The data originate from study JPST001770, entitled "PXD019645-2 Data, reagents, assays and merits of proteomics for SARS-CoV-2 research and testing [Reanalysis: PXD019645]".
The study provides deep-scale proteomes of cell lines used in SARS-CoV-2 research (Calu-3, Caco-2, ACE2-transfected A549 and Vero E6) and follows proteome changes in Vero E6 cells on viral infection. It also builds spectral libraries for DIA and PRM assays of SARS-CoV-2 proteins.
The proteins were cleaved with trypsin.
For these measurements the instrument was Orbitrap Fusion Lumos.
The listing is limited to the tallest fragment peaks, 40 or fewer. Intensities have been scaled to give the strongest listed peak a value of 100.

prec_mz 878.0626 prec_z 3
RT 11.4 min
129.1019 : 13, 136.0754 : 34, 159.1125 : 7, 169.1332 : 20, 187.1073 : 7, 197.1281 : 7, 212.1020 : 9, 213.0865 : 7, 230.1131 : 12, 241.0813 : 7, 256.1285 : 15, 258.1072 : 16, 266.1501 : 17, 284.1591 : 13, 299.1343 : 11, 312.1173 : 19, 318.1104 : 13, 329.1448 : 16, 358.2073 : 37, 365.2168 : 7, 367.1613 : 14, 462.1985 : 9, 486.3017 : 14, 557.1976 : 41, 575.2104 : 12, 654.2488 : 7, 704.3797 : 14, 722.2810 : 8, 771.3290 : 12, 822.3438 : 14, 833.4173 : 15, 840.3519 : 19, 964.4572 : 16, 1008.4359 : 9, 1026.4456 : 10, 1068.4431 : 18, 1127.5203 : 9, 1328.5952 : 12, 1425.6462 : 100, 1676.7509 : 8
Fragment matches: 358.2073: y3 +PNK | 486.3017: y4 +K | 704.3797: y6 +SM | 833.4173: y7 +E | 964.4572: y8 +M | 1127.5203: y9 +Y | 1328.5952: y11 +SN | 1425.6462: y12 +P | 258.1072: b2 +QE | 329.1448: b3 +A | 575.2104: b5 +MD | 771.3290: b7 +PV | 129.1019: y1-H2O | 241.0813: b2-NH3 | 312.1173: b3-NH3 | 557.1976: b5-H2O | 654.2488: b6-H2O | 840.3519: b8-H2O | 1026.4456: b10-H2O | 230.1131: a2 | 159.1125: internal-VS-CO | 169.1332: internal-PV-CO | 187.1073: internal-VS | 197.1281: internal-PV | 212.1020: internal-PN | 213.0865: internal-DP | 266.1501: internal-PVS-H2O | 284.1591: internal-PVS | 299.1343: internal-PSN | 318.1104: internal-AMD | 462.1985: internal-YPSN | 722.2810: internal-PSNYME | 136.0754: imm(Y)
Putative peptide: QEAMDPVSVSYPSNYMESMKPNK
Assignment confidence: very high
Could also be: none found
Calculated monoisotopic mass: 2631.1655 Da | Precursor mass error: +0.2 ppm | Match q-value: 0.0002 | Measured neutral mass: 2631.166 Da | Residues the ladder does not order: Q1-E2, M4-D5, P6-V7, S8-Y11, S13-N14, S18-M19, P21-K23